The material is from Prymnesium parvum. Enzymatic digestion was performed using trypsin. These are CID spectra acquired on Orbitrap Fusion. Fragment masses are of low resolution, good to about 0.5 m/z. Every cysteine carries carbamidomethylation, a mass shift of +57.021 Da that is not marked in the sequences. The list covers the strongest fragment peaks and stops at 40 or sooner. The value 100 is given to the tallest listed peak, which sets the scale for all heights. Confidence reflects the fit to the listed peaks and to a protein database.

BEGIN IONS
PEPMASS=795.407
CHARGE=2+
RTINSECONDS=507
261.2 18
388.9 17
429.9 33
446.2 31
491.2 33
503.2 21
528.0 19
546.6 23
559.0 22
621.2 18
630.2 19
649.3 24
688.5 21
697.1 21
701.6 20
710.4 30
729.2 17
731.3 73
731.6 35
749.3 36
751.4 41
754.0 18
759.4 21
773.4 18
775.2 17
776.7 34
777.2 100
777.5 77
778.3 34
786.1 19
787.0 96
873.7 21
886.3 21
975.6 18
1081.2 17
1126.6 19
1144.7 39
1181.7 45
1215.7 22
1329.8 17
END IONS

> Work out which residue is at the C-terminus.
Lysine, symbol K.

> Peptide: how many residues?
It has 15 residues.

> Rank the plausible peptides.
VATHHNQAATIANNK
Estimated confidence: 0.99

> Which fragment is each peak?
261.2: y2 | 446.2: y4 | 546.6: b5 | 701.6: y13-H2O(2+) | 710.4: y13(2+) | 731.3: y7 | 1126.6: b11-H2O | 1144.7: b11 | 1181.7: y11 | 1215.7: b12 | 1329.8: b13

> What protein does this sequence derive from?
Uncharacterized protein (AB1Y20_001022, A0AB34K736), residues 99 to 113.

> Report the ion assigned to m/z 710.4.
m/z 710.4: y13(2+), the last 13 residues (THHNQAATIANNK), charge 2+.

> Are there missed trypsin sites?
Zero.

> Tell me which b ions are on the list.
b5, b11, b12 and b13.